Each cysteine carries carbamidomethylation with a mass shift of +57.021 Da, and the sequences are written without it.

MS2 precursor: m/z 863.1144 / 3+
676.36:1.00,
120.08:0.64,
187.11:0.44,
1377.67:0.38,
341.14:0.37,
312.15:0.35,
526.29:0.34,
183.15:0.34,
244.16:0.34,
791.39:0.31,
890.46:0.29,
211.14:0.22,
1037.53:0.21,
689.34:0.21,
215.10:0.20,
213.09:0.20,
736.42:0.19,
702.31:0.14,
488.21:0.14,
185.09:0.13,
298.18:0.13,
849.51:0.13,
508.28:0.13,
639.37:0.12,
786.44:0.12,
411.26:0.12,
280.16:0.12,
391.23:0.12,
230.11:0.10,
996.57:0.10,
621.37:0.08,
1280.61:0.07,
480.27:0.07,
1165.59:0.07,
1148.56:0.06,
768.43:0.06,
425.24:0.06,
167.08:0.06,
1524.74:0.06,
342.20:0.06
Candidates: {"DVPIPSILDLFPDQFVDPSTFPK": "99%"}
Monoisotopic mass: 2586.3258 Da
Mass error: -1.7 ppm
Matched intensity: 88%
Bonds covered: 13 of 22
Precursor neutral mass: 2586.321 Da
Order taken from the database: D1-V2, P5-L10, P18-T20, P22-K23
Annotation:
676.36:1.00 y6,
120.08:0.64 imm F,
187.11:0.44 a2,
1377.67:0.38 y12,
341.14:0.37 int. PDQ,
312.15:0.35 b3,
526.29:0.34 int. PSILD,
183.15:0.34 int. PI-CO,
244.16:0.34 y2,
791.39:0.31 y7,
890.46:0.29 y8,
211.14:0.22 int. PI,
1037.53:0.21 y9,
689.34:0.21 y12++,
215.10:0.20 b2,
213.09:0.20 int. PD,
736.42:0.19 unknown,
702.31:0.14 int. PDQFVD,
488.21:0.14 int. FPDQ,
185.09:0.13 int. PS,
298.18:0.13 int. IPS,
849.51:0.13 unknown,
508.28:0.13 unknown,
639.37:0.12 int. PSILDL,
786.44:0.12 unknown,
411.26:0.12 int. IPSI,
280.16:0.12 int. IPS-H2O,
391.23:0.12 y3,
230.11:0.10 unknown,
996.57:0.10 unknown,
621.37:0.08 unknown,
1280.61:0.07 y11,
480.27:0.07 unknown,
1165.59:0.07 y10,
1148.56:0.06 y10-NH3,
768.43:0.06 unknown,
425.24:0.06 b4,
167.08:0.06 int. PS-H2O,
1524.74:0.06 y13,
342.20:0.06 int. ILD

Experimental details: Source organism: Aedes aegypti aegypti. Eggshells enriched by Dounce homogenization and filtration, extracted in 6 M guanidine HCl, ethanol precipitated, run 1 cm into SDS-PAGE gel, in-gel trypsin/LysC digestion, Q Exactive Plus nanoESI LC-MS/MS. Recorded for this sample: material: eggshell from mature ovarian follicles; extract: 6 M guanidine hydrochloride extraction, gel band; time: 4 days after blood meal. Cleavage enzyme: trypsin. Tandem mass spectra were obtained on Q Exactive Plus.